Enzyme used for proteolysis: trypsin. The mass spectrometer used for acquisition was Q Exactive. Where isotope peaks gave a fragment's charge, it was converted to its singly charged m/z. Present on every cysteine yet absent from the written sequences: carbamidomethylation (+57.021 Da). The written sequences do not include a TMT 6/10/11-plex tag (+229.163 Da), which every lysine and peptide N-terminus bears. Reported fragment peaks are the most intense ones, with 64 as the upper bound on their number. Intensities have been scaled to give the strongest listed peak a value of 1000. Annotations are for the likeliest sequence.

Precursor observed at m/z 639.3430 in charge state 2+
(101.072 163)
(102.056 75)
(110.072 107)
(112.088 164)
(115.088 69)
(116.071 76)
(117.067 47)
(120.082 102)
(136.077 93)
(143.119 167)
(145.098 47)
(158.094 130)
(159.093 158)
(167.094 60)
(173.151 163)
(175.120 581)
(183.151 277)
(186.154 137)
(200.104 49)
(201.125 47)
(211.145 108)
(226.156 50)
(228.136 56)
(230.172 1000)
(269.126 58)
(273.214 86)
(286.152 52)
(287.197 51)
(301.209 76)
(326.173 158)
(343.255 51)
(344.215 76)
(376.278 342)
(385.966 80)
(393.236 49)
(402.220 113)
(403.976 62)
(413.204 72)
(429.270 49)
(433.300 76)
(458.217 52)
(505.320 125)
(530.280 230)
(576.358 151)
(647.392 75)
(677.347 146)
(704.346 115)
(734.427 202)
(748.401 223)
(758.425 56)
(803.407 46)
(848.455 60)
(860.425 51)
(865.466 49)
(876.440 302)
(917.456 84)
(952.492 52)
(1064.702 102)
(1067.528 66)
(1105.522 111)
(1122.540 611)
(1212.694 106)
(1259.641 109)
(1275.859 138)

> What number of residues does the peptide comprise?
It has 9 residues.

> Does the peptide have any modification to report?
The answer is no.

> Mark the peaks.
cleaved tag = 230.172; y(1) = 175.120; b(6) = 876.440; b(3) = 530.280; immonium R-NH3 = 112.088; immonium Q = 101.072; b(4) = 677.347; y(1)-NH3 = 158.094; immonium F = 120.082; y(8)-NH3 = 917.456; b(1) = 344.215; a(6) = 848.455; y(2)-NH3 = 286.152

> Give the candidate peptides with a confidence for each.
1. NADFAQVQR - almost certain

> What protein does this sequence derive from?
Dehydrogenase, related to short-chain alcohol dehydrogenases (H16_A1168, Q0KCG2), residues 204 to 212.